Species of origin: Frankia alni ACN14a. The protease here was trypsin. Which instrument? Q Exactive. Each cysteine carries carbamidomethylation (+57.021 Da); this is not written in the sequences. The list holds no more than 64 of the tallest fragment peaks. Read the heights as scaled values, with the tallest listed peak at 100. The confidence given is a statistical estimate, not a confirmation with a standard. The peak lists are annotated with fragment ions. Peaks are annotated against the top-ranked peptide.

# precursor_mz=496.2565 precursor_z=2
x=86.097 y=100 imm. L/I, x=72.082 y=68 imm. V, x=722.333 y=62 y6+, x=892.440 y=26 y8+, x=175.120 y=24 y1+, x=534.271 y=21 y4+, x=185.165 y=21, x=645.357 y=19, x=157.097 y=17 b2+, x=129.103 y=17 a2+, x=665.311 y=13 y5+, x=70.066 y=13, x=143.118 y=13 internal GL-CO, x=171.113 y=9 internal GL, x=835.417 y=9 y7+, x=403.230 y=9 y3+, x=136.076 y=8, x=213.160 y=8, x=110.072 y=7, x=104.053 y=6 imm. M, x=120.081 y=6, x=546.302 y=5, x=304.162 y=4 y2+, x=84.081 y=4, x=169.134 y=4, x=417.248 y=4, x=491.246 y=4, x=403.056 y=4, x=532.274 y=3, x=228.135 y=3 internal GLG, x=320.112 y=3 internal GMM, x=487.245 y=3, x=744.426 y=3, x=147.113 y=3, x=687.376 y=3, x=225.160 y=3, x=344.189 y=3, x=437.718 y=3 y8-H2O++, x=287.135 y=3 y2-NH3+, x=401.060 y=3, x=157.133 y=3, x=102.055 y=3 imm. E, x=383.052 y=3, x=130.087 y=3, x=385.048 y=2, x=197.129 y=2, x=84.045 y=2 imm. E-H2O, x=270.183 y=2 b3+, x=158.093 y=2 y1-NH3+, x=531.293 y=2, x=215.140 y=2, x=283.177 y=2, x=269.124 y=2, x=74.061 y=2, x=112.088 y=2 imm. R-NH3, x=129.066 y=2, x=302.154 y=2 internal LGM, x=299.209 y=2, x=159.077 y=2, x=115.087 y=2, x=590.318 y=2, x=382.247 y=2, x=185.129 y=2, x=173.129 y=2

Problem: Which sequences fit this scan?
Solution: VGLGMMVER
Posterior probability: 0.99
Other possibilities: nothing close

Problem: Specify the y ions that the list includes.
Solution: y1, y2, y3, y4, y5, y6, y7 and y8.

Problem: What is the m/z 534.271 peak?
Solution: It is y4+ at m/z 534.271: the last 4 residues (MVER), charge 1+.

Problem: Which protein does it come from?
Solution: Ribonuclease D (Partial match) (FRAAL2098, Q0RNY8), residues 153 to 161.

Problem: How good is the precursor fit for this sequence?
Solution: Against the calculated m/z of 496.2568, the error is -0.6 ppm.